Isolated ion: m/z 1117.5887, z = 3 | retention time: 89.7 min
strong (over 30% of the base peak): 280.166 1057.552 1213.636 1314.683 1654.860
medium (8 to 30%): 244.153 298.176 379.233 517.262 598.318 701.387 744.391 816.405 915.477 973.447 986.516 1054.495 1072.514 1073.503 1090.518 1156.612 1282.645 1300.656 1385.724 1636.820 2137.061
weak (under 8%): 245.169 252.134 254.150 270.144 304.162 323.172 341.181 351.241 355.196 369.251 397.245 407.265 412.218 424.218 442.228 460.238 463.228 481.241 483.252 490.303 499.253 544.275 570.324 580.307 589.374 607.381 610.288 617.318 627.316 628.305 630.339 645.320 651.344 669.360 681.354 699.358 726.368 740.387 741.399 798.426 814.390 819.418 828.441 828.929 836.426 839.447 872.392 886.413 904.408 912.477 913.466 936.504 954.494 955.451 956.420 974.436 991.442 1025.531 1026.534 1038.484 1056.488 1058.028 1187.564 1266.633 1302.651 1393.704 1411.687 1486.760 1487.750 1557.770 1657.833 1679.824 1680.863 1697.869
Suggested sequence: VTAGTTNVC(cam)SVPIPVTVPATATGVAAVDALGSEPK (0.98)
Modified residues: carbamidomethylation on C9 | Formula: C145H244N38O50S | Monoisotopic mass: 3349.7439 Da | Precursor error: +0.1 ppm | Matched intensity: 75% | Backbone bonds with an ion: 21 of 34 | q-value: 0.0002 | Protein match: Extracellular serine-rich protein (SMACR_08770, A0A8S8ZLK9) | Position in protein: 637-671 | Stretches of unproven order: V1-N7, P14-V17, P18-A19, S32-K35
What each peak is: 252.134 is int PAT-H2O | 254.150 is b(3)-H2O | 270.144 is int PAT | 280.166 is int PVT-H2O | 298.176 is int PVT | 341.181 is int PATA | 355.196 is y(3)-H2O | 397.245 is int SVPI | 407.265 is int VPIP | 412.218 is b(5)-H2O | 442.228 is y(4)-H2O | 460.238 is y(4) | 499.253 is y(5)-H2O | 517.262 is y(5) | 598.318 is y(13)-H2O^2 | 607.381 is int PIPVTV | 627.316 is b(7)-H2O | 630.339 is y(6) | 645.320 is b(7) | 701.387 is y(7) | 726.368 is b(8)-H2O | 744.391 is b(8) | 816.405 is y(8) | 819.418 is y(18)-NH3^2 | 886.413 is b(9)-H2O | 904.408 is b(9) | 915.477 is y(9) | 973.447 is b(10)-H2O | 974.436 is b(10)-NH3 | 986.516 is y(10) | 991.442 is b(10) | 1057.552 is y(11) | 1072.514 is b(11)-H2O | 1073.503 is b(11)-NH3 | 1090.518 is b(11) | 1156.612 is y(12) | 1187.564 is b(12) | 1213.636 is y(13) | 1282.645 is b(13)-H2O | 1300.656 is b(13) | 1314.683 is y(14) | 1385.724 is y(15) | 1486.760 is y(16) | 1654.860 is y(18)

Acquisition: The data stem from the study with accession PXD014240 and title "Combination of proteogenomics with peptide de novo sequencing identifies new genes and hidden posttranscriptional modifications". Source organism: Sordaria macrospora. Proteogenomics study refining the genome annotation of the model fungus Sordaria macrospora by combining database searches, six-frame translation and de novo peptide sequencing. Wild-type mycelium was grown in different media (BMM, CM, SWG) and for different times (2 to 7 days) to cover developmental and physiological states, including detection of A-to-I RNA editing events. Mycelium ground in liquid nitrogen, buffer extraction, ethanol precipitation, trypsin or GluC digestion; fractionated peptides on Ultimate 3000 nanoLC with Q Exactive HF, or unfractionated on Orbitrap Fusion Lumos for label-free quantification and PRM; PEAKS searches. Experimental condition: strain: R19027 (wild type); genotype: wild type; genome: PRJNA391581; material: mycelium; time: 7 days; medium: BMM liquid medium; method: trypsin digestion, pH 8. Proteolysis: trypsin.